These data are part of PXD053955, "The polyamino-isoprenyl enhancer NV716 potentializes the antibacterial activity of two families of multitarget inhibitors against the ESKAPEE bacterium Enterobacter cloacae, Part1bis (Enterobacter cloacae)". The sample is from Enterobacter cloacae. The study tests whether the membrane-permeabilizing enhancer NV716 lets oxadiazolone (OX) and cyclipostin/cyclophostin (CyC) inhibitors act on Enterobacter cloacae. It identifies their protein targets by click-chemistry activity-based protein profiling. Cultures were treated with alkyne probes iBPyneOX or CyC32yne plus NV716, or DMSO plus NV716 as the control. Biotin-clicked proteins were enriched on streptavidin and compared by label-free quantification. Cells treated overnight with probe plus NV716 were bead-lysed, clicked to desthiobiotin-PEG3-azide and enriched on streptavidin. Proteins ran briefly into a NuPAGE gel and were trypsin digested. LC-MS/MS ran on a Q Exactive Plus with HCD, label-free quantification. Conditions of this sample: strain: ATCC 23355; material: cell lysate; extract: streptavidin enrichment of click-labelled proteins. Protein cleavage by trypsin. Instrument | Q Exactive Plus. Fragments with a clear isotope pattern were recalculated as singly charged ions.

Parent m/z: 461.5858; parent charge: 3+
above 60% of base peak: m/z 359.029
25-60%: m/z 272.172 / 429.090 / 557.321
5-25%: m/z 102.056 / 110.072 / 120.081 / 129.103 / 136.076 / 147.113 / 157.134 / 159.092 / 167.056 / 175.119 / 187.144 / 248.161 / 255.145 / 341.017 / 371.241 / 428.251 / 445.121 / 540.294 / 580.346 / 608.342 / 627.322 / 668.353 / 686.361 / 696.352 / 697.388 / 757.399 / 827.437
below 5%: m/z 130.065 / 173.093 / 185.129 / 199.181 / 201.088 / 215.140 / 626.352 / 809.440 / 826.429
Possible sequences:
1. IKADPTAEWVPR - almost certain, 98%
PTMs: none | Elemental formula: C63H99N17O18 | Error: +0.1 ppm | Matched intensity: 47% | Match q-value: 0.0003 | Observed mass: 1381.736 Da | Order not fixed by the main ion series: I1-D4, P5-T6
Labelled peaks:
imm E: 102.056
imm W: 159.092
internal TA: 173.093
y1: 175.119
internal AE: 201.088
y2-NH3: 255.145
y2: 272.172
y3: 371.241
b4: 428.251
y4-NH3: 540.294
y4: 557.321
b6-H2O: 608.342
b6: 626.352
y5-H2O: 668.353
y5: 686.361
b7: 697.388
y6: 757.399
b8: 826.429